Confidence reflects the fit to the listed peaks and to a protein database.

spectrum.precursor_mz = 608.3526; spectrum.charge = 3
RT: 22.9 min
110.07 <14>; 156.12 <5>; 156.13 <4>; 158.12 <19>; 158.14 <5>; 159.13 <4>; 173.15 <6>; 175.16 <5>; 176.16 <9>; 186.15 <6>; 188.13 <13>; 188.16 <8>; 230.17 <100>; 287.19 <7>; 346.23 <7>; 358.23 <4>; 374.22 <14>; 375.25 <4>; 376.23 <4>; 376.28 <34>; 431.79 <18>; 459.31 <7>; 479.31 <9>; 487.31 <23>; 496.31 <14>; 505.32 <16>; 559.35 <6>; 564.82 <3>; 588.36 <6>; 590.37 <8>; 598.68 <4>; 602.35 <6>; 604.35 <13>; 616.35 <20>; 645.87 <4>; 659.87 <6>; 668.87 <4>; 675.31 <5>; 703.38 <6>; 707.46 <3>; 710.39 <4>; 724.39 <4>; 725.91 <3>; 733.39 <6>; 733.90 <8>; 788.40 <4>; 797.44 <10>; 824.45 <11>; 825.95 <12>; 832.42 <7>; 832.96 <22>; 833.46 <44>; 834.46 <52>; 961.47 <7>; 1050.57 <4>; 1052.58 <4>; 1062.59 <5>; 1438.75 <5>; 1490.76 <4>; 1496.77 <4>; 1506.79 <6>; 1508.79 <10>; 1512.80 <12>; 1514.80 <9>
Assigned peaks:
y1 +K(+229.16)	376.28
y2 +E	505.32
y3++ +K(+229.16)	431.79
y4++ +E	496.31
y6++ +SE	604.35
y7++ +E	668.87
b1 +(+229.16)-G	287.19
b2 +S	374.22
b3 +I	487.31
b4 +E	616.35
b5 +S	703.38
b6 +E	832.42
b7 +E	961.47
b8++ +K(+229.16)	659.87
b9++ +E	724.39
a2	346.23
a3	459.31
a4	588.36
p-H2O+++	602.35
whole tag	230.17
Leading candidate: (+229.16)-GSIESEEK(+229.16)EK(+229.16)
How sure: 0.99
Formula: C70[13C]12H138N15[15N]3O27
Monoisotopic mass: 1822.0292 Da
Precursor error: +3.7 ppm
Share of listed intensity explained: 45%
From protein: Arginyl-tRNA--protein transferase 1 (Ate1, Q9Z2A5)
Organism: Mus musculus
Order not fixed by the main ion series: none

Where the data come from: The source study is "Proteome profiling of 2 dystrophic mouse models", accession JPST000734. Sample organism: Mus musculus. The sample: strain: C57BL/6 background; material: tibialis anterior muscle; health: mixed: healthy and Duchenne muscular dystrophy models; time: 80 weeks of age; multiplexed genotypes: wild type, mdx, mdx52 (3 mice each); fraction: IEF fraction 56. Peptides were generated by digestion with trypsin. The instrument was Q Exactive, and the fragmentation method was HCD.